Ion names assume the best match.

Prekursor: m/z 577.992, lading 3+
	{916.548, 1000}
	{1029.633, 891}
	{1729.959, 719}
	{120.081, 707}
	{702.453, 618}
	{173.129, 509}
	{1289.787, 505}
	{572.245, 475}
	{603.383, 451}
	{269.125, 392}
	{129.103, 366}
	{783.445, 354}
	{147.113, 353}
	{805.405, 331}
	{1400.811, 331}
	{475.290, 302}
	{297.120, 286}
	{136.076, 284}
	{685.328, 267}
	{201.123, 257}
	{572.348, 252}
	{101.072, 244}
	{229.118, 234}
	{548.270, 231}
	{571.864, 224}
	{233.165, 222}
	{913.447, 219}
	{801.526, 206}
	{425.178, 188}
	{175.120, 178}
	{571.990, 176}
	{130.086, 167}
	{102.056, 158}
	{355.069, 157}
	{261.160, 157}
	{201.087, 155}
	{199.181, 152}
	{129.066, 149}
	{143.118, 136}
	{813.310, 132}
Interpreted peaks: 147.113 -> y1 +K; 475.290 -> y4 +TNL; 603.383 -> y5 +K; 702.453 -> y6 +V; 801.526 -> y7 +V; 916.548 -> y8 +D; 1029.633 -> y9 +L; 571.864 -> y10^2 +L; 1289.787 -> y11 +F; 129.103 -> y1-H2O; 130.086 -> y1-NH3; 1400.811 -> y12-H2O; 297.120 -> b4-NH3; 425.178 -> b5-H2O; 572.245 -> b6-H2O; 685.328 -> b7-H2O; 913.447 -> b9-H2O; 101.072 -> a1; 571.990 -> prec-H2O^3; 129.066 -> internal-GA; 201.087 -> internal-AE; 201.123 -> internal-LD-CO; 229.118 -> internal-LD; 233.165 -> internal-FL-CO; 261.160 -> internal-FL; 102.056 -> Imm-E; 120.081 -> Imm-F
Proposed peptides:
#1 QGGAEFLLDVVKTNLK (confidence 99%)
Chemical formula: C78H130N20O24
Calculated mass: 1730.9567 Da
Explained intensity: 71%
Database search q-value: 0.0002
From protein: Kinesin-like protein (Tb10.61.1750, Q388B7)
Organism: Trypanosoma brucei
Neutral mass: 1730.954 Da
Residues the ladder does not order: Q1-E5, T13-L15

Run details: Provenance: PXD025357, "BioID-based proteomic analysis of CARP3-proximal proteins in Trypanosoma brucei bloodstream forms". Sampled organism(s): Trypanosoma brucei. Sample conditions: material: cells; time: bloodstream form. Enzymatic digestion was performed using trypsin. The experiment used Q Exactive as its mass spectrometer. Multiply charged fragments may be listed at their singly charged m/z, since the data were charge-deconvoluted.